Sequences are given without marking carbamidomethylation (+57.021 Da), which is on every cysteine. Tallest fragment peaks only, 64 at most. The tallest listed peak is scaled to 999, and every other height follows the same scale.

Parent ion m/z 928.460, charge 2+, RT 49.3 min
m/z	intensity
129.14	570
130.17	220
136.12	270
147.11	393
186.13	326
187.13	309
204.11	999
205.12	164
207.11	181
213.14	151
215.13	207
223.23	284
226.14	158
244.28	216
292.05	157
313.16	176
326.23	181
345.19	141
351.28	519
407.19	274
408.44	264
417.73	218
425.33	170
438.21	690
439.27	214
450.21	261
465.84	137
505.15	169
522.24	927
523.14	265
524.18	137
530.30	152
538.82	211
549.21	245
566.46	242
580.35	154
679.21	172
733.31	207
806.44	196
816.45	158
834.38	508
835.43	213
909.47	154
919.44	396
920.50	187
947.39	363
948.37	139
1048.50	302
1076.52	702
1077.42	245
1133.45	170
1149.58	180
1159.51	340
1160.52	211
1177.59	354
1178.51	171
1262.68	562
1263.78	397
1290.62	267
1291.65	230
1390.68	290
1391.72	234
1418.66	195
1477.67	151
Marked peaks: 147.11 -> y1, 204.11 -> y2, 351.28 -> y3, 438.21 -> y4, 909.47 -> y8, 407.19 -> b3, 522.24 -> b4, 733.31 -> b6, 834.38 -> b7, 947.39 -> b8, 1076.52 -> b9, 538.82 -> b9^2, 1177.59 -> b10, 1290.62 -> b11, 1418.66 -> b12, 129.14 -> y1-H2O, 186.13 -> y2-H2O, 549.21 -> y5-NH3, 505.15 -> b4-NH3, 816.45 -> b7-H2O, 1159.51 -> b10-H2O, 223.23 -> a2, 806.44 -> a7, 1149.58 -> a10, 1390.68 -> a12, 919.44 -> p-H2O^2, 136.12 -> immonium Y, 439.27 -> y4 isotope, 523.14 -> b4 isotope, 835.43 -> b7 isotope, 948.37 -> b8 isotope, 1077.42 -> b9 isotope, 1178.51 -> b10 isotope, 1291.65 -> b11 isotope
Plausible peptides: {"SYRDPNTIETLQSFGK": 0.99}
Theoretical neutral mass: 1854.9112 Da
Intensity explained: 65%
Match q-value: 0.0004

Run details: The sample derives from Homo sapiens. Sample details: run type: fraction series; strain: HCCLM3; material: cultured cells; health: hepatocellular carcinoma; medium: DMEM with 10% fetal bovine serum; extract: whole-cell lysate tryptic peptides, high-pH reversed-phase fractionated; fraction: 4. Protein digestion was performed with trypsin. Measured on Q Exactive HF (HCD). The fragment scans are low resolution (about ±0.5 m/z).